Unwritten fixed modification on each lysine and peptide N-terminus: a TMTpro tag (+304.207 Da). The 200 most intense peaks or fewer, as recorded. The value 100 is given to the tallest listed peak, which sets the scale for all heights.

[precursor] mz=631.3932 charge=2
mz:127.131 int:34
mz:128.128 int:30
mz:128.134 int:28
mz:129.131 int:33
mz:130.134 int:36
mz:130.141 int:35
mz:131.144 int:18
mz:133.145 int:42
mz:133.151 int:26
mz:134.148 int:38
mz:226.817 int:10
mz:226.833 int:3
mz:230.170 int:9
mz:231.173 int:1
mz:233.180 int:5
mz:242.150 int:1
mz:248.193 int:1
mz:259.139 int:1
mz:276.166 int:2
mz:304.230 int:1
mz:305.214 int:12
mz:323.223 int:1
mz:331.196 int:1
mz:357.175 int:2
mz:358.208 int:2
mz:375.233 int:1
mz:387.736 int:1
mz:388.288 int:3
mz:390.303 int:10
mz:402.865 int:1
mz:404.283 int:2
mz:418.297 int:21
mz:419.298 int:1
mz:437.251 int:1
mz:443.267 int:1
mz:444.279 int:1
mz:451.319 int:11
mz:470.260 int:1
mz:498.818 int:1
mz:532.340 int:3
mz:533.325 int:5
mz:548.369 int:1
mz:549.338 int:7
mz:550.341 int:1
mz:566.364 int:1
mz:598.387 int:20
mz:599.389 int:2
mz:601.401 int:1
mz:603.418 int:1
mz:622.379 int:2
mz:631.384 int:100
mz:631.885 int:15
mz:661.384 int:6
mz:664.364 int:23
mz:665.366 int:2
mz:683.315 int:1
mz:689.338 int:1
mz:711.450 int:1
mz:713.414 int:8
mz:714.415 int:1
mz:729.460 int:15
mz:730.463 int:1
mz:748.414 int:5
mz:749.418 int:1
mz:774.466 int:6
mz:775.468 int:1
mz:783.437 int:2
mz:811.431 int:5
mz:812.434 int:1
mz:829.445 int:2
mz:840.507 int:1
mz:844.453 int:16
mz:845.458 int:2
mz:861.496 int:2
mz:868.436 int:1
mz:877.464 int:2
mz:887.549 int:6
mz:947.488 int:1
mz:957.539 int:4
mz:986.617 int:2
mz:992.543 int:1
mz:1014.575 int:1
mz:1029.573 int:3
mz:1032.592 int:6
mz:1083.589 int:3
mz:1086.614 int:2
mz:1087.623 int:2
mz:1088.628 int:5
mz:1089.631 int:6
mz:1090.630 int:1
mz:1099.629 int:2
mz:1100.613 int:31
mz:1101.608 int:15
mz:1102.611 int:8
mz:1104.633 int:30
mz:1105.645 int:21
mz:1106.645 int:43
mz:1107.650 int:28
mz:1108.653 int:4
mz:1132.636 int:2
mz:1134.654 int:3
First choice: IDQLLVTR, probable / LDQLLVTR, unlikely
The sequence fits with Ile and with Leu.
PTMs: only the fixed ones | Precursor error: -0.6 ppm | Matched intensity: 45% | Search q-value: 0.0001 | Order not fixed by the main ion series: T7-R8
Fragment matches, taking the likeliest candidate:
m/z 133.145: reporter
m/z 134.148: reporter
m/z 130.134: reporter
m/z 130.141: reporter
m/z 127.131: reporter
m/z 129.131: reporter
m/z 128.128: reporter
m/z 128.134: reporter
m/z 133.151: reporter
m/z 418.297: b1
m/z 131.144: reporter
m/z 729.460: y6
m/z 305.214: intact tag
m/z 390.303: a1
m/z 774.466: b4
m/z 661.384: b3
m/z 887.549: b5
m/z 533.325: b2
m/z 986.617: b6
m/z 276.166: y2
m/z 357.175: int(DQL)
m/z 358.208: y3-NH3
m/z 730.463: y6 M+1
m/z 375.233: y3
m/z 601.401: y5
m/z 259.139: y2-NH3
m/z 711.450: y6-H2O
m/z 470.260: int(DQLL)
m/z 419.298: b1 M+1
m/z 775.468: b4 M+1

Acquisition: Proteolysis: trypsin. The peptides were measured on Orbitrap Fusion Lumos.